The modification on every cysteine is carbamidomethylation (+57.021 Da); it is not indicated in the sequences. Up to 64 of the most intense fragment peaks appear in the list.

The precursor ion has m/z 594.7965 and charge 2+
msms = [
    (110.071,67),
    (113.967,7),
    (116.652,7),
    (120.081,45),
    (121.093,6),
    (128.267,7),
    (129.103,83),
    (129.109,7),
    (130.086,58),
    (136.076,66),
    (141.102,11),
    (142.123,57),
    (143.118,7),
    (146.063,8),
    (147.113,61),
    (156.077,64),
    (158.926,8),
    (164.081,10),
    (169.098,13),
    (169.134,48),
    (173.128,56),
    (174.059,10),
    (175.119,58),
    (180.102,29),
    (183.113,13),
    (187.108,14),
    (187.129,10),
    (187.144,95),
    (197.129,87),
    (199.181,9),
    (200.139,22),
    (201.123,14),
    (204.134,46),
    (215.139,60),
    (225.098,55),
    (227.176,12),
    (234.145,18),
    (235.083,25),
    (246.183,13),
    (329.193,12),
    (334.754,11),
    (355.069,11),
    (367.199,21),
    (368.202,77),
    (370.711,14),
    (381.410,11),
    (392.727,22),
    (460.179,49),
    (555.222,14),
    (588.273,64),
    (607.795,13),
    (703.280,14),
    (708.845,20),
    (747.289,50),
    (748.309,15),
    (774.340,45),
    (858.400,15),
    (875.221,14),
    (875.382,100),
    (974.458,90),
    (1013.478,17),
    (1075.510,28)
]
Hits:
* ITVTADGQFSK with a sodium ion in place of a proton (+21.982 Da); the site is not settled | very likely
Precursor neutral mass: 1187.578 Da
Explained peaks:
mz,ion
875.38,y8
187.14,a2
974.46,y9
197.13,b2-H2O
129.10,y1-H2O
147.11,y1
215.14,b2
130.09,y1-NH3
120.08,imm. F
774.34,y7
1075.51,y10
234.15,y2

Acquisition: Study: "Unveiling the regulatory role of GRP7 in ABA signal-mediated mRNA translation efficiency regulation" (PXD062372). The sample was taken from Arabidopsis thaliana. Conditions of this sample: material: seedlings, 3 days old; strain: Col-0; genotype: pACTIN2::FLAG-eL18y transgenic; extract: anti-FLAG immunoprecipitate; method: in-gel digest, nanoLC-MS/MS Q Exactive. Enzyme used for proteolysis: trypsin. Dissociation method: HCD.